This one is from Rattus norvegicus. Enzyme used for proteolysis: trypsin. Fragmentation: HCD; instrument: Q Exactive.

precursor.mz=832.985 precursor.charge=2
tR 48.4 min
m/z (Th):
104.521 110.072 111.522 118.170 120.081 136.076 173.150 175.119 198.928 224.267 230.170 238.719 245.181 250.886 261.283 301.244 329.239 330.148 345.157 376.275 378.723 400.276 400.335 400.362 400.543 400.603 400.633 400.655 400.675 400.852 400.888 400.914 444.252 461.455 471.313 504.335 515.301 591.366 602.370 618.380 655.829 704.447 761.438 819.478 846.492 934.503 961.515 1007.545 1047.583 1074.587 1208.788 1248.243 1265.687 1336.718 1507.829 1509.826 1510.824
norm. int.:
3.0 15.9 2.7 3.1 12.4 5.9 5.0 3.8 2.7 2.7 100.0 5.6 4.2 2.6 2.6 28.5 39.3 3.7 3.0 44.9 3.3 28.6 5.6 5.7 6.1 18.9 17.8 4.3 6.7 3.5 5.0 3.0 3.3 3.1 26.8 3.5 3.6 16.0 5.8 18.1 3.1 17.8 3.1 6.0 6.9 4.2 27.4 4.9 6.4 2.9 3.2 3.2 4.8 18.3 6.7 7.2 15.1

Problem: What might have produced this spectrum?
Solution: [TMT6plex]-VAAFLDDLSQK[TMT6plex], probability 0.99

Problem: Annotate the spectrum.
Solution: 376.275 = y1, 504.335 = y2, 591.366 = y3, 704.447 = y4, 819.478 = y5, 934.503 = y6, 1047.583 = y7, 1265.687 = y9, 1336.718 = y10, 329.239 = b1, 400.276 = b2, 471.313 = b3, 618.380 = b4, 846.492 = b6, 961.515 = b7, 1074.587 = b8, 301.244 = a1, 120.081 = immonium F, 230.170 = whole tag

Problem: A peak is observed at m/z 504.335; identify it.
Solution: Identity of m/z 504.335: y2 - the last 2 residues (QK), charge 1+.